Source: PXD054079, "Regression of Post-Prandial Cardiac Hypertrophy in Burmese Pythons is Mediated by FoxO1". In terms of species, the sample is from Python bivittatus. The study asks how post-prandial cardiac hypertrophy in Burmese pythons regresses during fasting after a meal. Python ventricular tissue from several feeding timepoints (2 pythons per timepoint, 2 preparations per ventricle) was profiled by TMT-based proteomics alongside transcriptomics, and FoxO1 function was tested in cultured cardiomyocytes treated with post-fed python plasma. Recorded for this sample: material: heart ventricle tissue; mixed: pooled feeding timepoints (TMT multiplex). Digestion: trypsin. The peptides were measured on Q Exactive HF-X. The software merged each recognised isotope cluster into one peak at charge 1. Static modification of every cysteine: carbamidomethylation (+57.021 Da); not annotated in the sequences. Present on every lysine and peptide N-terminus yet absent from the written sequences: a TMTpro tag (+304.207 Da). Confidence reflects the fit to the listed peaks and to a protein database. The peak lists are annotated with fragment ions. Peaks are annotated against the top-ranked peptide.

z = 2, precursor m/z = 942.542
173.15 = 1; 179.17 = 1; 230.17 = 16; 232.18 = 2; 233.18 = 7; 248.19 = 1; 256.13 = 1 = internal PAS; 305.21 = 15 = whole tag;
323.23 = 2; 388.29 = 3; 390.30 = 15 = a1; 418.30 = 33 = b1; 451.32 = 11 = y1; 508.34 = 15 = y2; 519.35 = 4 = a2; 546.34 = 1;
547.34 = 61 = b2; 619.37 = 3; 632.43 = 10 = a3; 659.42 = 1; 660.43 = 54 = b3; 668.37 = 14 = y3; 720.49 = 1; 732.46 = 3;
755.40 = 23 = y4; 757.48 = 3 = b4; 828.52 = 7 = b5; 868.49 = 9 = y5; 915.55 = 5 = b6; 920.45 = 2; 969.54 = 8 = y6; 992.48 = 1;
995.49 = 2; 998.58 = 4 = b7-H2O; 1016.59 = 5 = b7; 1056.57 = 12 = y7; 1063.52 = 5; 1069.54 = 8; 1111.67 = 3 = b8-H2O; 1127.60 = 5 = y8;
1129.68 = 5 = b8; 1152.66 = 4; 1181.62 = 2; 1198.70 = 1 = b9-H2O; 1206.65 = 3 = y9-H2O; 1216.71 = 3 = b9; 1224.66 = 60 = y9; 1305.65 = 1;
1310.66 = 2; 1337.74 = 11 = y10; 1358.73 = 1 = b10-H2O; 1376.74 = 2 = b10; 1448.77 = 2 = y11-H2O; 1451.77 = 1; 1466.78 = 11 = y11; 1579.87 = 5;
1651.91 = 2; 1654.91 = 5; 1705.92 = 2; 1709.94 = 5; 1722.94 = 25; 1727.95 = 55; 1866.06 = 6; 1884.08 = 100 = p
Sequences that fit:
  IELPASTLSCGK: 99%
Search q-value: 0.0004; Source protein: Alpha-2-macroglobulin (LOC103057914, A0A9F5J5F3); Position in protein: 453-464; Observed mass: 1883.069 Da